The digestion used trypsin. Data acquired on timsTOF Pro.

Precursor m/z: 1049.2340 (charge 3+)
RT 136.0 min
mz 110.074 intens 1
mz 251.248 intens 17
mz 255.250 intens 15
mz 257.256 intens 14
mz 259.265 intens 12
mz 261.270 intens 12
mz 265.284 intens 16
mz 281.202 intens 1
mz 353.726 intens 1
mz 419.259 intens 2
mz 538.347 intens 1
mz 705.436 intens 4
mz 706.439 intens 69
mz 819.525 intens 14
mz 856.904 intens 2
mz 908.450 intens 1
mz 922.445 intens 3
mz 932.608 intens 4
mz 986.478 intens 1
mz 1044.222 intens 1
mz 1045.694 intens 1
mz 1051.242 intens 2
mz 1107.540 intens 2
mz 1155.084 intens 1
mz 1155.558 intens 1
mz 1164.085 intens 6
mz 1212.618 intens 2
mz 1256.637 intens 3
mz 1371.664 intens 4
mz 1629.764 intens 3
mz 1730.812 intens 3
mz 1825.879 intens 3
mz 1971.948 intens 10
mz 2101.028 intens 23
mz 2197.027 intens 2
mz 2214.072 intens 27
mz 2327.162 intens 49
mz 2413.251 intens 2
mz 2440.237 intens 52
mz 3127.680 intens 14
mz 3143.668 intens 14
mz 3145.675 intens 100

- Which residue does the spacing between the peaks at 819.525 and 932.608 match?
  Subtraction gives 113.083, which matches the residue mass of leucine or isoleucine (L/I) (113.084).

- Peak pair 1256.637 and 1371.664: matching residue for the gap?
  Peak-to-peak difference 115.027; matches aspartate (D), residue mass 115.027.

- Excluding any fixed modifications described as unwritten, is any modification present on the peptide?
  Yes. Modification entry: a TMTpro tag on the N-terminus and a TMTpro tag on K24.

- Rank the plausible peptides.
  (+304.21)-NGPGFHNDIDGNSTIQELLIPASK(+304.21)
Conf.: 99%

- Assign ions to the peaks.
  3145.675	precursor
706.439	y4
2440.237	b20
2327.162	b19
2214.072	b18
819.525	y5
1971.948	b16
1164.085	b19^2+
932.608	y6
1371.664	b10
1730.812	b14
1825.879	b15-H2O
922.445	b15^2+
1256.637	b9
1629.764	b13
856.904	b14-H2O^2+
1107.540	b18^2+
2197.027	b18-NH3
419.259	b1
1155.084	b19-H2O^2+
353.726	y4^2+
986.478	b16^2+
1045.694	y7
538.347	y2
110.074	imm H
1155.558	b19-NH3^2+

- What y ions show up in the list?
  y2, y4, y5, y6 and y7.